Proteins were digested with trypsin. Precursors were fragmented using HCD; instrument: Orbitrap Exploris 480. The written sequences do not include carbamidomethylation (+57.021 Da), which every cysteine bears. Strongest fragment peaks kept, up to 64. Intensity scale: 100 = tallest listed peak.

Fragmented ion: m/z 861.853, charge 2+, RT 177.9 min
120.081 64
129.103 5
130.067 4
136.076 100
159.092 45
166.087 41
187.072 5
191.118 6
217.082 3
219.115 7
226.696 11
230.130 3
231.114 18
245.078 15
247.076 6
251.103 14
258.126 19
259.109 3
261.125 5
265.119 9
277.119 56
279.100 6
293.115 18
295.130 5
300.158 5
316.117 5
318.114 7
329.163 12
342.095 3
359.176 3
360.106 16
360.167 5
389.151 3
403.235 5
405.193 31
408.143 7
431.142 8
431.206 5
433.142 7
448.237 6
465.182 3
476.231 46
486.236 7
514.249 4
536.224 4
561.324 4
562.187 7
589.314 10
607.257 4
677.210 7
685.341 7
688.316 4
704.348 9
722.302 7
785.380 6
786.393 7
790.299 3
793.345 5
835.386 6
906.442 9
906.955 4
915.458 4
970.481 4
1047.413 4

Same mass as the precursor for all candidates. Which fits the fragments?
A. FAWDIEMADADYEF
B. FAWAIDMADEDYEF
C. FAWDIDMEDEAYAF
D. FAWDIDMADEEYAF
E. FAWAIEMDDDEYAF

Option B: FAWAIDMADEDYEF. The number of matched b and y ions is 4 for A, 8 for B, 3 for C, 3 for D and 5 for E.

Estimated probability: 0.99
Peak assignments:
166.087	y1
295.130	y2
219.115	b2
405.193	b3
476.231	b4
589.314	b5
704.348	b6
835.386	b7
277.119	y2-18
191.118	a2
448.237	a4
561.324	a5
187.072	int(AD)
217.082	int(DE-28)
230.130	int(AW-28)
245.078	int(DE)
247.076	int(DM)
251.103	int(DY-28)
258.126	int(AW)
265.119	int(YE-28)
279.100	int(DY)
293.115	int(YE)
300.158	int(AID)
316.117	int(ADE)
318.114	int(DMA)
329.163	int(AWA)
342.095	int(DED-18)
360.106	int(DED)
408.143	int(EDY)
431.142	int(ADED)
433.142	int(DMAD)
486.236	int(WAID)
120.081	imm F
136.076	imm Y
159.092	imm W